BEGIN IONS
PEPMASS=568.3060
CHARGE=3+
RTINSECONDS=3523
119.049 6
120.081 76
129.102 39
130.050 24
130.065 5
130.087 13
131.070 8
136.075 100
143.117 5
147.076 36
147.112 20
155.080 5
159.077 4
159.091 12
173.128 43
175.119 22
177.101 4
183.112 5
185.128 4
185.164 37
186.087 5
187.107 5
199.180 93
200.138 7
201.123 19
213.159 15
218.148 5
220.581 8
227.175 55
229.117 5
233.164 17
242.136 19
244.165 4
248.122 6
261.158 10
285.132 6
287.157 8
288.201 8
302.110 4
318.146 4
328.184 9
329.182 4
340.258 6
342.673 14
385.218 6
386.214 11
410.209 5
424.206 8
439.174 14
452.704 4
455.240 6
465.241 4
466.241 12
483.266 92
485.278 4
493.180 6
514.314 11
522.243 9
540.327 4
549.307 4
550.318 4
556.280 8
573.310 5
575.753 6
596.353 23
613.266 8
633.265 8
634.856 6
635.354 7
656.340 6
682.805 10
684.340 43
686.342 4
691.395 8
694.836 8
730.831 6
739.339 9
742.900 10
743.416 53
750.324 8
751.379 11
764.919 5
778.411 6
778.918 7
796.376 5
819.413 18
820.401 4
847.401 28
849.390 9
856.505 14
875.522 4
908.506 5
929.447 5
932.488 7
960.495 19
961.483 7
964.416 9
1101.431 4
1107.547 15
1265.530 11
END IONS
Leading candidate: RLDGNQYLFLPPNR (prob. 99%)
Elemental formula: C77H119N23O21 | Explained intensity: 41% | Bond coverage: 9 of 13 | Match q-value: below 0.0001 | Protein's organism: Homo sapiens | Precursor neutral mass: 1701.896 Da | Residues the ladder does not order: R1-D3, G4-N5, P12-N13
Peak labels: 175.12 y1 +R | 386.21 y3 +PN | 483.27 y4 +P | 242.14 y4^2 | 596.35 y5 +L | 743.42 y6 +F | 856.51 y7 +L | 385.22 b3 +RLD | 556.28 b5 +GN | 684.34 b6 +Q | 342.67 b6^2 | 847.40 b7 +Y | 424.21 b7^2 | 960.50 b8 +L | 1107.55 b9 +F | 466.24 y4-NH3 | 656.34 a6 | 819.41 a7 | 932.49 a8 | 120.08 imm F | 136.08 imm Y

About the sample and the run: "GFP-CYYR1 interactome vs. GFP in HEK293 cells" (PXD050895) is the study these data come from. Sample origin: Homo sapiens. Experimental condition: strain: HEK293; material: cell lysate; extract: GFP-Trap affinity pull-down. Proteolysis: trypsin. The instrument in this experiment was Q Exactive HF-X; ions were fragmented by HCD.